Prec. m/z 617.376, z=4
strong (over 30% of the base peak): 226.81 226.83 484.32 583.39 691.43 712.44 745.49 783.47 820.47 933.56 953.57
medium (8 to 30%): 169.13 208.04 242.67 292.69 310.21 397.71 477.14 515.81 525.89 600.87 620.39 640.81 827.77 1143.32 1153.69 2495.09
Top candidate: [TMTpro]-LTTAELPVIASLGIAEVPVIR
Probability: 0.99
Chemical formula: C107[13C]7H197N25[15N]2O32 | Share of listed intensity explained: 55% | Bonds covered: 10 of 20 | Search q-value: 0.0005 | Measured neutral mass: 2465.475 Da | Order not shown by the fragments: L1-T3, P7-A10, S11-L12, G13-I14, P18-R21
Peaks accounted for: y4++ = 242.67 | internal-LPV = 310.21 | y4+ = 484.32 | y5+ = 583.39 | b3+ = 620.39 | b4+ = 691.43 | y6+ = 712.44 | y7+ = 783.47 | b5+ = 820.47 | b6+ = 933.56 | y9+ = 953.57 | y11+ = 1153.69

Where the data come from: Cleavage enzyme: trypsin. Spectra were acquired on Orbitrap Fusion Lumos.